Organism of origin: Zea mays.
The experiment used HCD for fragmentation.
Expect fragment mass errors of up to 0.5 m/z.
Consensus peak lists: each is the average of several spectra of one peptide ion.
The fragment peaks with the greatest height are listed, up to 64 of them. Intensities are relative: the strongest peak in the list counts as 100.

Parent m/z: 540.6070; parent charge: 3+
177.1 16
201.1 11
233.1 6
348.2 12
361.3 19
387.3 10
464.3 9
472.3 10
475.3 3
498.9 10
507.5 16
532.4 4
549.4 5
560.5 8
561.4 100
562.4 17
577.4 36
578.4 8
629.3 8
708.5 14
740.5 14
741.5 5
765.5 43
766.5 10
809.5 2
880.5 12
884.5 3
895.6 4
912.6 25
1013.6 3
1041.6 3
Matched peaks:
- 361.3: y3
- 561.4: y5
- 708.5: y6
- 765.5: y7
- 880.5: y8
- 577.4: b5
- 740.5: b6
- 912.6: b8
- 472.3: y4-H2O
- 560.5: b5-NH3
- 895.6: b8-NH3
- 1041.6: b9-H2O
- 549.4: a5
- 884.5: a8
- 562.4: y5 isotope
- 578.4: b5 isotope
- 741.5: b6 isotope
- 766.5: y7 isotope
Sequences that fit:
  IIHVNYDGFAEDVK, probability 90%
PTMs: none
Chemical formula: C74H110N18O23
Theoretical neutral mass: 1618.7991 Da
Intensity explained: 75%
Backbone bonds with an ion: 6 of 13